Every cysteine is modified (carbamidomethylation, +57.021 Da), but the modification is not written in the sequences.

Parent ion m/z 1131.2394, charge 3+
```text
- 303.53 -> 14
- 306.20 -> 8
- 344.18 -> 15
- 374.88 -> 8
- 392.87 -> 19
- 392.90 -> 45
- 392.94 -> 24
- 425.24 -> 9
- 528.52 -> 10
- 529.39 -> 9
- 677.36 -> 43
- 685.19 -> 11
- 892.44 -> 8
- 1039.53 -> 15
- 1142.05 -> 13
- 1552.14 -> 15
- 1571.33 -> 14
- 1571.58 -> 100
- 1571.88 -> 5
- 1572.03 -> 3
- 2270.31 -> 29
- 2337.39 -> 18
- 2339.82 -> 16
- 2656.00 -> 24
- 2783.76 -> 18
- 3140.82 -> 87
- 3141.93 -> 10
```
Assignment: (ac)-STLSEQIAIQEAVQNELQQTVFSQPIYER (prob. 0.60)
Peaks accounted for: 677.36 [y5], 892.44 [y7], 1039.53 [y8], 344.18 [b3]

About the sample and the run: Taxonomy: Schistosoma mansoni. Sample details: material: esophageal fragment; time: adult, 45 days after mouse infection. Protease for the digest: trypsin.